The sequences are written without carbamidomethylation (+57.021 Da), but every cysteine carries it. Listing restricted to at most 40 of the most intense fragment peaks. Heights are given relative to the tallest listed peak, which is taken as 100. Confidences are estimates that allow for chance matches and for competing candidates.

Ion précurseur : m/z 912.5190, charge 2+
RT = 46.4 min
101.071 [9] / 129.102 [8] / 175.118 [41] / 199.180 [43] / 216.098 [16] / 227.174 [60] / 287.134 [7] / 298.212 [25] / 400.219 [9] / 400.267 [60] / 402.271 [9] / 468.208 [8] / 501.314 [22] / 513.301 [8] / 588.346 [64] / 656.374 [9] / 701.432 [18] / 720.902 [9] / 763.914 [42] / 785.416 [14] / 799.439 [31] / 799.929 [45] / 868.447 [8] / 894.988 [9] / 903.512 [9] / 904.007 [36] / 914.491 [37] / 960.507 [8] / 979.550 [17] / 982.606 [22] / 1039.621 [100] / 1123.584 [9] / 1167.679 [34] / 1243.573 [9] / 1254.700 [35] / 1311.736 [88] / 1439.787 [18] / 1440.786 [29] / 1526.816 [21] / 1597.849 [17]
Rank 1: LLASQGSQGAPLLSTPKR
Assignment confidence: 99%
PTMs: none
Formula: C79H138N24O25
Calculated monoisotopic mass: 1823.0265 Da
Error: -1.7 ppm
Explained intensity: 84%
Protein: Kinesin-like protein KIF22 (KIF22, Q14807)
Residues: 449-466
Species: Homo sapiens
Observed mass: 1823.023 Da
Order taken from the database: A10-L12, P16-K17
Interpreted peaks:
101.071 [9] immonium Q / 129.102 [8] none / 175.118 [41] y1 / 199.180 [43] a2 / 216.098 [16] SQ internal / 227.174 [60] b2 / 287.134 [7] ASQ internal / 298.212 [25] b3 / 400.219 [9] LASQ internal / 400.267 [60] y3 / 402.271 [9] none / 468.208 [8] none / 501.314 [22] y4 / 513.301 [8] b5 / 588.346 [64] y5 / 656.374 [9] y13^2 / 701.432 [18] y6 / 720.902 [9] none / 763.914 [42] y15^2 / 785.416 [14] b8 / 799.439 [31] y16^2 / 799.929 [45] none / 868.447 [8] none / 894.988 [9] none / 903.512 [9] p-H2O^2 / 904.007 [36] p-NH3^2 / 914.491 [37] none / 960.507 [8] none / 979.550 [17] none / 982.606 [22] y9 / 1039.621 [100] y10 / 1123.584 [9] none / 1167.679 [34] y11 / 1243.573 [9] none / 1254.700 [35] y12 / 1311.736 [88] y13 / 1439.787 [18] y14 / 1440.786 [29] y14 isotope / 1526.816 [21] y15 / 1597.849 [17] y16

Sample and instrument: The sample comes from Homo sapiens. Recorded for this sample: extract: whole proteome; method: triplex SILAC (light/medium/heavy), basic reversed-phase fractionation, Q Exactive; silac mix: light lenalidomide 1 uM, medium lenalidomide 10 uM, heavy DMSO; fraction: 17. The protease used was trypsin. Dissociation method: HCD.